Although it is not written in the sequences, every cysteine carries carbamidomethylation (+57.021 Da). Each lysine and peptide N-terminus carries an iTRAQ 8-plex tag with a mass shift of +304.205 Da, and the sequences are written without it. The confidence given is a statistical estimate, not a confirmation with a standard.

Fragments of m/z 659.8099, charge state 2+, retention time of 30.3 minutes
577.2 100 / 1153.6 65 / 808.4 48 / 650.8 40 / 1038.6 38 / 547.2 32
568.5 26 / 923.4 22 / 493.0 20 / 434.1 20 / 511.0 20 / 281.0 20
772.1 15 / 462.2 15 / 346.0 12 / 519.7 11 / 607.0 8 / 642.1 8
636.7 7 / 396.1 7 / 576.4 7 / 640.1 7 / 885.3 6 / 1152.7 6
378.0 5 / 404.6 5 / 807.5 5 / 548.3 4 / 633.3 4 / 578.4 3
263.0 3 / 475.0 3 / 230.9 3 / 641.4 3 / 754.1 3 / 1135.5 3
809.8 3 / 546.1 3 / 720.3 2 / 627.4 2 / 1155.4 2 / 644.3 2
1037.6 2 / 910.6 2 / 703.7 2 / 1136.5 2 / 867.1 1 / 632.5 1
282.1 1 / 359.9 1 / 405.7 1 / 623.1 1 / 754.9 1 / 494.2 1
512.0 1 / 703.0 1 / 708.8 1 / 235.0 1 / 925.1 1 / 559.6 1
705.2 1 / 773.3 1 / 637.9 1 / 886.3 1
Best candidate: EINFDDDF
Match confidence: firm, 99%
Mods: only the fixed ones
Calculated mass: 1317.6032 Da
Matched intensity: 60%
Backbone bonds with an ion: 6 of 7
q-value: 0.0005
From protein: Ribonucleoside-diphosphate reductase small chain 2 (RNR4, P49723)
Taxon: Saccharomyces cerevisiae
Neutral mass: 1317.605 Da
Marked peaks:
ion	m/z
b7	1153.6
b4	808.4
p-H2O²⁺	650.8
b6	1038.6
b2	547.2
b5	923.4
y4-H2O	493.0
b1	434.1
y4	511.0
y2	281.0
y6	772.1
y3	396.1
y5-H2O	640.1
y7	885.3
y3-H2O	378.0
b2 M+1	548.3
a3	633.3
y2-H2O	263.0
y6-H2O	754.1
b7-H2O	1135.5
y4-H2O M+1	494.2
y4 M+1	512.0
y6 M+1	773.3
y7 M+1	886.3

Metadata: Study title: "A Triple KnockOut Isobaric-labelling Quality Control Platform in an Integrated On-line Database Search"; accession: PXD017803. Sample: Saccharomyces cerevisiae. Protein digestion was performed with trypsin. Fragmentation mode: CID. Fragments were measured at unit resolution, so match them within 0.5 m/z.